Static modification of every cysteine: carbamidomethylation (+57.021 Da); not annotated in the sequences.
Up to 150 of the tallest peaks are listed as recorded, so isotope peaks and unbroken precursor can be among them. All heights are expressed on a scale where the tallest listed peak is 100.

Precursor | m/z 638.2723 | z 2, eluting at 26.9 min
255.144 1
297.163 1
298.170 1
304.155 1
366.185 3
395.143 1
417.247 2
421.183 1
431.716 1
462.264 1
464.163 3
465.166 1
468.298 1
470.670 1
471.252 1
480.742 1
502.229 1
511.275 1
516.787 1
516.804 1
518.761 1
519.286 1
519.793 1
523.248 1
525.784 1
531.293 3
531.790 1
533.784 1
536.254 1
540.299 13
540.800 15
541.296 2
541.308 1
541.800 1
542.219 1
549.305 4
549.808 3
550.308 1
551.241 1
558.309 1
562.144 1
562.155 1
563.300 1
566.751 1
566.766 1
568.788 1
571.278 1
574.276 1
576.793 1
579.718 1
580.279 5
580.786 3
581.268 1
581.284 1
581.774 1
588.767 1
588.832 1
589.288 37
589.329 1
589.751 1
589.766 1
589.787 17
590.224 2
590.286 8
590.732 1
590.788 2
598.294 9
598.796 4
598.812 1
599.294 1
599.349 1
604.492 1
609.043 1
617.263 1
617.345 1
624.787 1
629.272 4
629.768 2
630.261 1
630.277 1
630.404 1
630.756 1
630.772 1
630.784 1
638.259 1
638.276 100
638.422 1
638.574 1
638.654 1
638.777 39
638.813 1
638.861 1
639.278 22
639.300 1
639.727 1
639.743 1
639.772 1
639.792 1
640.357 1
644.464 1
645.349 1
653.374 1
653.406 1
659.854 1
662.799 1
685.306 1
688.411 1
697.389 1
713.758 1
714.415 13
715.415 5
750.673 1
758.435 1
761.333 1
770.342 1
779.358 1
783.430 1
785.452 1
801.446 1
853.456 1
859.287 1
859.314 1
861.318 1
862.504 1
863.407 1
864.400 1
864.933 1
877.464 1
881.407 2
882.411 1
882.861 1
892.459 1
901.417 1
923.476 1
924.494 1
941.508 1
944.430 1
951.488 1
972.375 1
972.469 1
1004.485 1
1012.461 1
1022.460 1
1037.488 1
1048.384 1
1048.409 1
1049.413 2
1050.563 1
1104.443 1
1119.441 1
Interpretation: RAS[Phospho]S[Phospho]PSLIER (confident)
Mods: phosphorylation on S3 and phosphorylation on S4 | Chemical formula: C46H84N16O22P2 | Theoretical neutral mass: 1274.5421 Da | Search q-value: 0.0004 | From protein: Uncharacterized protein C1orf226 (C1orf226, A1L170) | Location: 220-229 | Taxon: Homo sapiens | Residues the ladder does not order: P5-L7, E9-R10
Fragment matches: y3 at 417.247, y6 at 714.415, y7 at 881.407, y8 at 1048.409, y9 at 1119.441, b3 at 395.143, b4 at 562.144, b7 at 859.314, b8 at 972.375, y5-H2O at 599.349, y6-NH3 at 697.389, y7-H3PO4 at 783.430, y7-H2O at 863.407, y7-NH3 at 864.400, b3-H3PO4 at 297.163, b4-H3PO4 at 464.163, b7-H3PO4 at 761.333, b9-H3PO4++ at 502.229, b9-H2O++ at 542.219, parent-H3PO4++ at 589.288, parent-H2O++ at 629.272, parent++ at 638.276, int. PSLIE at 540.299, b4-H3PO4 iso1 at 465.166, parent-H2O++ iso1 at 629.768, y6 iso1 at 715.415, y7 iso1 at 882.411

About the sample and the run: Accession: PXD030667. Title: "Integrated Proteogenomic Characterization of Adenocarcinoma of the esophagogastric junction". Taxonomy: Homo sapiens. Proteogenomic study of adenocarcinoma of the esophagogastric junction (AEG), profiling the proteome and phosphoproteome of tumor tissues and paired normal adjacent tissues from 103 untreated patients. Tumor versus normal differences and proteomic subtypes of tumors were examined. Enzymatic digestion was performed using trypsin. The instrument used was autoflex.